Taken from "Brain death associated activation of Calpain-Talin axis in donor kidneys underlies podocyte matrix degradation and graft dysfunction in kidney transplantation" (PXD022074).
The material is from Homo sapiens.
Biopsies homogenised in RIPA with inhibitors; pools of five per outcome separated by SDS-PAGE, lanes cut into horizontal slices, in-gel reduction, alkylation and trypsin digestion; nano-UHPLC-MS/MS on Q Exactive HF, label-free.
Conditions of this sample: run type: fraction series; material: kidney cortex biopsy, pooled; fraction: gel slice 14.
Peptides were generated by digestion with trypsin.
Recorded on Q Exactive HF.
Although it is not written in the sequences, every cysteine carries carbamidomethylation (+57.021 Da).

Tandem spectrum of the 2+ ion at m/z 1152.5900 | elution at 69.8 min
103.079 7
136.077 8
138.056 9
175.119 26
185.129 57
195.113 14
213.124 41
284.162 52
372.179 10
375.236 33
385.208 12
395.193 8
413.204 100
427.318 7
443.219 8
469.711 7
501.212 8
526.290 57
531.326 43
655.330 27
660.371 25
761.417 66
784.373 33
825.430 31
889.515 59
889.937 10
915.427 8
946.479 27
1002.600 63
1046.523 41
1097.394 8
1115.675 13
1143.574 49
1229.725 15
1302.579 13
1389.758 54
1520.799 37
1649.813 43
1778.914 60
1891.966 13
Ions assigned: y1 = 175.12, y3 = 375.24, y5 = 531.33, y6 = 660.37, y7 = 761.42, y8 = 889.52, y9 = 1002.60, y10 = 1115.68, y11 = 1229.73, y12 = 1389.76, y13 = 1520.80, y14 = 1649.81, y14^2+ = 825.43, y15^2+ = 889.94, y16 = 1891.97, y16^2+ = 946.48, y18^2+ = 1046.52, b2 = 213.12, b3 = 284.16, b4 = 413.20, b5 = 526.29, b6 = 655.33, b7 = 784.37, b8 = 915.43, b11 = 1302.58, b2-18 = 195.11, b4-18 = 395.19, a2 = 185.13, a4 = 385.21, parent-18^2+ = 1143.57, int(EIE) = 372.18
Possible identities:
1. (ac)-AVAEIEEMCNILKTEGVTVR, probability 0.85
Modifications: acetylation on the N-terminus | Elemental formula: C97H166N26O34S2 | Theoretical neutral mass: 2303.1501 Da | Precursor mass error: +6.6 ppm | Explained intensity: 90% | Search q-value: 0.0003 | Source protein: Glycine amidinotransferase, mitochondrial (GATM, P50440) | Protein positions: 123-142 | Taxon: Homo sapiens | Measured neutral mass: 2303.165 Da | Stretches of unproven order: A1-V2, G16-V17, T18-V19